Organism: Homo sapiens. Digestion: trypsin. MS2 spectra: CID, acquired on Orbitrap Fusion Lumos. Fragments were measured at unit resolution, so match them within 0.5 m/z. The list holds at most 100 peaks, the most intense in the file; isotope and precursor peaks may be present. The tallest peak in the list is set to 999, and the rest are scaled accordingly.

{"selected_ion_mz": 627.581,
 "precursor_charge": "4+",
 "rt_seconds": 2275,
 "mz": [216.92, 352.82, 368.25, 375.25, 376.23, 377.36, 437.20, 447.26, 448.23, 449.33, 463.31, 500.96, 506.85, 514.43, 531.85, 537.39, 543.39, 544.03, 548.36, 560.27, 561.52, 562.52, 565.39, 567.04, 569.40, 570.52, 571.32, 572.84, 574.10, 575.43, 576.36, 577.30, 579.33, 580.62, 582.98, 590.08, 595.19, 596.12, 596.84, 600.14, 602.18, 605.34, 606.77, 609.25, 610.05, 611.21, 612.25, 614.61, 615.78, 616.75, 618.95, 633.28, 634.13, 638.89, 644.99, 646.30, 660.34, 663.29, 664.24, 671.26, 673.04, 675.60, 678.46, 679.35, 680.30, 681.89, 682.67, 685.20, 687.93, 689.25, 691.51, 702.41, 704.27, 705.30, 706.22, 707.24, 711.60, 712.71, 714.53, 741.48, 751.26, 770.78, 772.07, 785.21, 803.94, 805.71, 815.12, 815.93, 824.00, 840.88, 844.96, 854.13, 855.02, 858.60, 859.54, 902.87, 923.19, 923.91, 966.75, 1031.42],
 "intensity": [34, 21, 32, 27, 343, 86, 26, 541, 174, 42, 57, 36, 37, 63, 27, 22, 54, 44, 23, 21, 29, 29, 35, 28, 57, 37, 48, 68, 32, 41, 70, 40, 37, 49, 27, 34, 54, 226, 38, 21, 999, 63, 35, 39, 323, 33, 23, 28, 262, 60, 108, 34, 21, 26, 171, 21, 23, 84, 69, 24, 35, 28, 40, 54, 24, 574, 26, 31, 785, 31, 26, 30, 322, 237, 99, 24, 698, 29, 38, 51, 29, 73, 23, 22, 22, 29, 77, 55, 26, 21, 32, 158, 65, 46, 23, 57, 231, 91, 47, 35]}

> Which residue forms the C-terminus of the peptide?
The residue is lysine (K).

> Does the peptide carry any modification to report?
Yes, it has a TMT 6/10/11-plex tag on K12 and a TMT 6/10/11-plex tag on K19.

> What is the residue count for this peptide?
It has 19 residues.

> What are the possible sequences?
VAHEPVAPPEDK(tmt)ESESEAK(tmt)
Chance of being right: 0.99

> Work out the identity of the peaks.
  376.23 y1
  447.26 y2
  576.36 y3
  663.29 y4
  854.13 y11++
  602.18 y12+++
  437.20 b4
  633.28 b6
  704.27 b7
  923.19 b15++
  615.78 b15+++
  644.99 b16+++
  687.93 b17+++
  711.60 b18+++
  596.12 y12-H2O+++
  377.36 y1 13C
  448.23 y2 13C

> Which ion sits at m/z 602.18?
m/z 602.18 is assigned as y12+++, that is, the last 12 residues (PPEDKESESEAK), charge 3+.